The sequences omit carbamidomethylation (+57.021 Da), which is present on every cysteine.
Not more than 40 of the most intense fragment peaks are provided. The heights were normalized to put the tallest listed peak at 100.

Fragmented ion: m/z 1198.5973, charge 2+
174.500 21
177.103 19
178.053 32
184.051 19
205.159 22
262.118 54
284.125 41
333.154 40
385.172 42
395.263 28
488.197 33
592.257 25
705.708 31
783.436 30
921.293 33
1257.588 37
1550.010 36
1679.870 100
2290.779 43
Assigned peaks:
m/z 395.263: y3+
m/z 783.436: y6+
m/z 1679.870: y16+
m/z 262.118: b2+
m/z 333.154: b3+
m/z 284.125: int(PGE)
m/z 385.172: int(PGET)
Possible peptides: {"NFAPGETPAAIANSSGQPYQPLR(+10)": "about even, 60%", "something else": "about even, 40%"}
Measured neutral mass: 2395.180 Da

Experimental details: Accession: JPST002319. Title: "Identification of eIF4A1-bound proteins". This one is from Homo sapiens. The study identifies proteins bound to the translation initiation factor eIF4A1 in HEK293 cells. Lysates from unlabelled naive cells and heavy-labelled cells expressing SBP-tagged eIF4A1 were subjected to streptavidin pulldown and pooled for a single SILAC LC-MS/MS analysis. Sample conditions: strain: HEK293; material: cells; extract: streptavidin pulldown; silac mix: light naive cells vs heavy SBP-tagged eIF4A1-expressing cells. The digesting enzyme was trypsin. Acquisition instrument: Q Exactive.